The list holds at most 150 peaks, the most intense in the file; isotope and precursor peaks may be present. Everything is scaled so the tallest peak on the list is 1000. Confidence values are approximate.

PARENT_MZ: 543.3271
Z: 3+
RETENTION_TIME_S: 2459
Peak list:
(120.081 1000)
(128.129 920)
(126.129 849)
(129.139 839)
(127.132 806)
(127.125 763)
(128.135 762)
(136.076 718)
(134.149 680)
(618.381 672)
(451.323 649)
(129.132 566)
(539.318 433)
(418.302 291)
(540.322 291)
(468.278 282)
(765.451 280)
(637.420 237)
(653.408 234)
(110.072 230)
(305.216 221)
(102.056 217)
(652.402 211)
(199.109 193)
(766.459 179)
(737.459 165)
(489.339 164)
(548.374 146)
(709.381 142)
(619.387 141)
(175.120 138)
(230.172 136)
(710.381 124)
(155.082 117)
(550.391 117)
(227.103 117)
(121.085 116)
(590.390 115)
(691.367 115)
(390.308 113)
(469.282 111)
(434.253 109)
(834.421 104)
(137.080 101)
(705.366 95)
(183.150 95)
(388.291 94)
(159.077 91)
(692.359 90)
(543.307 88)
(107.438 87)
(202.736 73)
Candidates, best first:
1. (tmtpro)-IAEFPESVK(tmtpro): very high, 99%
Chemical formula: C63[13C]14H124N12[15N]4O21
Monoisotopic mass: 1626.9478 Da
Mass error: +7.2 ppm
Intensity explained: 71%
Bond coverage: 7 of 8
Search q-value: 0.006
Taxon: Mus musculus
Observed mass: 1626.959 Da
Peaks accounted for: 102.056 imm(E) | 120.081 imm(F) | 121.085 imm(F) isotope | 126.129 reporter ion | 127.125 reporter ion | 127.132 reporter ion | 128.129 reporter ion | 128.135 reporter ion | 129.132 reporter ion | 129.139 reporter ion | 134.149 reporter ion | 199.109 internal-PE-CO | 227.103 internal-PE | 305.216 whole tag | 390.308 a1 | 418.302 b1 | 451.323 y1 | 489.339 b2 | 550.391 y2 | 590.390 a3 | 618.381 b3 | 619.387 b3 isotope | 637.420 y3 | 737.459 a4 | 765.451 b4 | 766.459 b4 isotope

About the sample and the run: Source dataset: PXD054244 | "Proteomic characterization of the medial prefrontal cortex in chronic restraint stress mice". Sample species: Mus musculus. Conditions of this sample: material: medial prefrontal cortex. Protease used: trypsin. MS instrument: Orbitrap Fusion Lumos.